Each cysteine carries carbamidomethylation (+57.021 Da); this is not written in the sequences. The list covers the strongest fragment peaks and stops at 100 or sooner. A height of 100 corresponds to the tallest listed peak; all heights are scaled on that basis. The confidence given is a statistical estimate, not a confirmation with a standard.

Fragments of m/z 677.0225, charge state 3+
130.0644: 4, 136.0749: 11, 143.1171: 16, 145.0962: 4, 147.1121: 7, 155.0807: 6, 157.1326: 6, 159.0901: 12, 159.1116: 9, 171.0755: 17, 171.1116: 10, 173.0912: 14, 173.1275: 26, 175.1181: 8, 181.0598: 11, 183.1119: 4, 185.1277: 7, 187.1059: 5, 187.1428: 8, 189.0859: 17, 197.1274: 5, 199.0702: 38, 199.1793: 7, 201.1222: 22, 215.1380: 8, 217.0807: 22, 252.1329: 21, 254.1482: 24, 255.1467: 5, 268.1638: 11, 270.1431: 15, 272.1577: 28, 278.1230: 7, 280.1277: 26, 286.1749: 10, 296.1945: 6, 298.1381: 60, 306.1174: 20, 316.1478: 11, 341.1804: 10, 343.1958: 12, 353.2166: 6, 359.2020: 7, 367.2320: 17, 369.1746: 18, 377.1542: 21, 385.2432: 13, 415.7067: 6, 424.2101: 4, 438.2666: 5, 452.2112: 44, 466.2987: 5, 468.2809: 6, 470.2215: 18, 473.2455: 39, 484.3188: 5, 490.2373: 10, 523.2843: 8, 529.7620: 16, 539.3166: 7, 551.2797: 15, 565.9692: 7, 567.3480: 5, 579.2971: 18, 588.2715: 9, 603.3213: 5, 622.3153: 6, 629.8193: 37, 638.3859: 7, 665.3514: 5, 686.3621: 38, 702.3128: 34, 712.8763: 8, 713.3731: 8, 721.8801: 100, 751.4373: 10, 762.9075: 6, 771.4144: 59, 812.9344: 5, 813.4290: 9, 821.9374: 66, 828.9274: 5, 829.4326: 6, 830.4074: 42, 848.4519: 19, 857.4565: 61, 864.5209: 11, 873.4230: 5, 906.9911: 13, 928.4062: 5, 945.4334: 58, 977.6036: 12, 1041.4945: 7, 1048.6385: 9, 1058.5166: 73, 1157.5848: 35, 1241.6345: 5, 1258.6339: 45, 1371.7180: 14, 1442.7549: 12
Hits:
1. ESVATVALTVLDKNDNSPR (0.99)
Modified residues: none
Chemical formula: C85H145N25O32
Precursor mass error: -1.5 ppm
Bonds covered: 15 of 18
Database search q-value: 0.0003
Taxon: Homo sapiens
Residues whose order the peaks leave open: E1-S2, T5-V6, S17-P18
Peak labels:
143.1171: int(VA-CO)
145.0962: int(AT-CO)
155.0807: int(AT-H2O)
157.1326: int(AL-CO)
159.1116: int(SV-CO)
171.1116: int(VA)
173.0912: int(AT)
173.1275: int(TV-CO)
175.1181: y1
183.1119: int(TV-H2O)
185.1277: int(AL)
187.1059: int(SV)
187.1428: int(LT-CO)
189.0859: a2
197.1274: int(LT-H2O)
199.0702: b2-H2O
201.1222: int(TV)
215.1380: int(LT)
217.0807: b2
254.1482: int(VAT-H2O)
255.1467: y2-NH3
268.1638: int(ALT-H2O)
272.1577: int(VAT)
286.1749: int(ALT)
298.1381: b3-H2O
316.1478: b3
343.1958: int(ATVA)
359.2020: y3
369.1746: b4-H2O
385.2432: int(TVAL)
415.7067: y7^2
470.2215: b5-H2O
473.2455: y4
529.7620: y9^2
579.2971: y10^2
588.2715: y5
629.8193: y11^2
686.3621: y12^2
702.3128: y6
712.8763: b14-NH3^2
713.3731: y13-NH3^2
721.8801: y13^2
762.9075: y14-NH3^2
771.4144: b8
812.9344: y15-H2O^2
813.4290: y15-NH3^2
821.9374: y15^2
830.4074: y7
848.4519: y16-H2O^2
857.4565: y16^2
906.9911: y17^2
928.4062: y8-NH3
945.4334: y8
1041.4945: y9-NH3
1058.5166: y9
1157.5848: y10
1258.6339: y11
1371.7180: y12
1442.7549: y13

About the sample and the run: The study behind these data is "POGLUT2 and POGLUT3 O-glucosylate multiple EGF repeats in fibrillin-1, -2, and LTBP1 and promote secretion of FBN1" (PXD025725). The sample was prepared from Homo sapiens. The sample: strain: HEK293T; material: recombinant protein purified from conditioned medium; genotype: wild type; protein: LTBP1. The peptides come from proteins digested with trypsin. Instrument: Q Exactive, HCD.